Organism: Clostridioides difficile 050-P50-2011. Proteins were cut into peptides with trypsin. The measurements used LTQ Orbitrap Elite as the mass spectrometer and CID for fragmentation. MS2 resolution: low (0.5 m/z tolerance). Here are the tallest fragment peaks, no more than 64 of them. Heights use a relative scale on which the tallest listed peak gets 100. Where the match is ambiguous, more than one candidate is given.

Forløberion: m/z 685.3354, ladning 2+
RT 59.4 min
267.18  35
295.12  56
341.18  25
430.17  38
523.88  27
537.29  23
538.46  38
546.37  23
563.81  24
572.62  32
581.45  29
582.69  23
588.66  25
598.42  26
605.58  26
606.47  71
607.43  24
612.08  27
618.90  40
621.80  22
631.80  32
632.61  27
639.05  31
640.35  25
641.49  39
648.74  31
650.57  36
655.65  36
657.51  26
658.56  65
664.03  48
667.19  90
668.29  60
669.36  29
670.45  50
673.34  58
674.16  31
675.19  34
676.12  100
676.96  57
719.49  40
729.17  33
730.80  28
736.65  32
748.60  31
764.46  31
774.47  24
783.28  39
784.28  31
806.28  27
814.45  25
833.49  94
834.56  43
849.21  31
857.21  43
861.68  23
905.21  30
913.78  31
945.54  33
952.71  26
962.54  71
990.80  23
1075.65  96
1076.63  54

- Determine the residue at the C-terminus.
  Lysine (K)

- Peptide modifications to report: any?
  Nope.

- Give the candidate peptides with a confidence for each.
  FFIENLNEDTK 99%

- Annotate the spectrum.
  267.18 is a2, 295.12 is b2, 537.29 is b4, 538.46 is y9^2, 606.47 is y5, 607.43 is y5+i, 612.08 is y10^2, 719.49 is y6, 764.46 is b6, 833.49 is y7, 834.56 is y7+i, 962.54 is y8, 1075.65 is y9, 1076.63 is y9+i